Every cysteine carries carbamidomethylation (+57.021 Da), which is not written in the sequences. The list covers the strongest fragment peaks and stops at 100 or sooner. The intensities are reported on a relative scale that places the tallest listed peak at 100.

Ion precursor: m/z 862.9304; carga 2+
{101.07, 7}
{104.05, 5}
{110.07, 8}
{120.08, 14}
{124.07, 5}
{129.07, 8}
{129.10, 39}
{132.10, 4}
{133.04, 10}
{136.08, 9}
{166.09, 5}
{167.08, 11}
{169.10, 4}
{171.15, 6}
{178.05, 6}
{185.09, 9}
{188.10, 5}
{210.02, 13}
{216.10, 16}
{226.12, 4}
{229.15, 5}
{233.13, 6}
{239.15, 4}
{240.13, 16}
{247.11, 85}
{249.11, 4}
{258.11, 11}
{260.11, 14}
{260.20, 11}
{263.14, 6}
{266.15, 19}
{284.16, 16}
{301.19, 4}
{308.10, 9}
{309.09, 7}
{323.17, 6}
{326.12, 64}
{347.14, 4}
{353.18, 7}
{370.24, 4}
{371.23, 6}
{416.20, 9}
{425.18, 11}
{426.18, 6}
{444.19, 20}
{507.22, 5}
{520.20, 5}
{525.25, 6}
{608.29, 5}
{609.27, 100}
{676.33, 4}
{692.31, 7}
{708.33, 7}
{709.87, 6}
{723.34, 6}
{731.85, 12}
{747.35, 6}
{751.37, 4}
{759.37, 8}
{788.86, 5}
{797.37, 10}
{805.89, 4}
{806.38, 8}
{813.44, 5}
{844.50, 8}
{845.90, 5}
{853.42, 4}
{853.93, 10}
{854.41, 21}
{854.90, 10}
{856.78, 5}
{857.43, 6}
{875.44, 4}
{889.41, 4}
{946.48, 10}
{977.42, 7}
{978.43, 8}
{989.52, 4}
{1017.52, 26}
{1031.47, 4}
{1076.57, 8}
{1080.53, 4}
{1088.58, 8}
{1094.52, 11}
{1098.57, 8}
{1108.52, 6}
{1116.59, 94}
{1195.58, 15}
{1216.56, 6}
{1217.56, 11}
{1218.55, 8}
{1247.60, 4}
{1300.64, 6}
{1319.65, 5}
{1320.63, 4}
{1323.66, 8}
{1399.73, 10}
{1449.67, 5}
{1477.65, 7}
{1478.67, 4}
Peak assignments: [(120.08, "imm F"), (133.04, "imm C(cam)"), (166.09, "y1"), (266.15, "int VPS-H2O"), (284.16, "int VPS"), (308.10, "y2-H2O"), (326.12, "y2"), (347.14, "int SVC"), (425.18, "y3"), (444.19, "int PSVC"), (609.27, "y5"), (708.33, "y6"), (853.93, "prec-H2O^2"), (854.41, "prec-NH3^2"), (857.43, "b9-H2O"), (875.44, "b9"), (946.48, "b10"), (989.52, "a11"), (1017.52, "b11"), (1098.57, "b12-H2O"), (1116.59, "b12"), (1399.73, "b15")]
Possible peptides: {"KVLSSSGSEAAVPSVCF": "90%"}
Modifications: only the fixed ones
Backbone bonds with an ion: 7 of 16
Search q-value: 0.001
From protein: Plectin (PLEC, Q15149)
Residues: 977-993
Organism: Homo sapiens
Precursor neutral mass: 1723.846 Da
Order not fixed by the main ion series: K1-E9, P13-S14

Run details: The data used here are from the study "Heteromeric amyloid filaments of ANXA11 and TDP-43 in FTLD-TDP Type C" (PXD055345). The material is from Homo sapiens. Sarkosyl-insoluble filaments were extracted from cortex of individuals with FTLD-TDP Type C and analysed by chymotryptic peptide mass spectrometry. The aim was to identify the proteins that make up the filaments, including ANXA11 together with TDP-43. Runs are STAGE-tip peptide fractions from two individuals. Sarkosyl-insoluble filaments, HFIP disassembly, urea, reduction/alkylation, chymotrypsin digestion, STAGE-tip fractionation (5-60% MeCN), nanoLC C18, Q Exactive Plus, DDA top15. Experimental condition: material: prefrontal cortex, sarkosyl-insoluble filament extract; clinical group: FTLD-TDP type C; extract: sarkosyl-insoluble, chymotrypsin digest; fraction: 4. Proteins were cut into peptides with chymotrypsin. Fragment spectra were generated by HCD and measured on Q Exactive Plus.